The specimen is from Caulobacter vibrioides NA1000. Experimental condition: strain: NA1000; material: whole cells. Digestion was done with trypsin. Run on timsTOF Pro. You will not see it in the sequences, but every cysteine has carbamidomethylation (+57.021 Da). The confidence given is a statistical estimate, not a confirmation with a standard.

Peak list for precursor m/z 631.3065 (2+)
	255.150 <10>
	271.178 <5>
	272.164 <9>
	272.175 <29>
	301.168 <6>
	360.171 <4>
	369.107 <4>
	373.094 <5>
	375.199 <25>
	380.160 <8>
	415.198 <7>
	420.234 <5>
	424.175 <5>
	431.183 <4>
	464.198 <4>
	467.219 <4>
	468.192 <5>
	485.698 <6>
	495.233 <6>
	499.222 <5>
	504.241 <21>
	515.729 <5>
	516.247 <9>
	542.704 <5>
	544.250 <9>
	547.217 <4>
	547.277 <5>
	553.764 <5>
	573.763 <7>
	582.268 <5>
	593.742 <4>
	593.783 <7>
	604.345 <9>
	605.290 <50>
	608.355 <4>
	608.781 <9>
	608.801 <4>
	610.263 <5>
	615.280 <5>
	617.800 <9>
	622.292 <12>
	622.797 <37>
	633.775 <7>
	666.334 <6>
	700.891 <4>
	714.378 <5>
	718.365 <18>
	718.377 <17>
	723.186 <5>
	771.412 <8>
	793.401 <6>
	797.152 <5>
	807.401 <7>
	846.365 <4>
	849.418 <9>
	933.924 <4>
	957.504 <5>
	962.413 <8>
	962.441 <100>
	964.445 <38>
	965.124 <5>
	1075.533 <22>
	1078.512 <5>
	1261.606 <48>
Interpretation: WLDELTEAER (0.99)
Matched intensity: 53%; Protein match: GumN superfamily protein (CCNA_00734, A0A0H3C655)
Labelled peaks:
- y3 +AER, 375.199
- y4 +E, 504.241
- y5 +T, 605.290
- y6 +L, 718.377
- y8 +DE, 962.441
- y9 +L, 1075.533
- b3 +WLD, 415.198
- b4 +E, 544.250
- a2, 272.175
- a4, 516.247
- precursor-H2O++, 622.292
- precursor-NH3++, 622.797
- precursor, 1261.606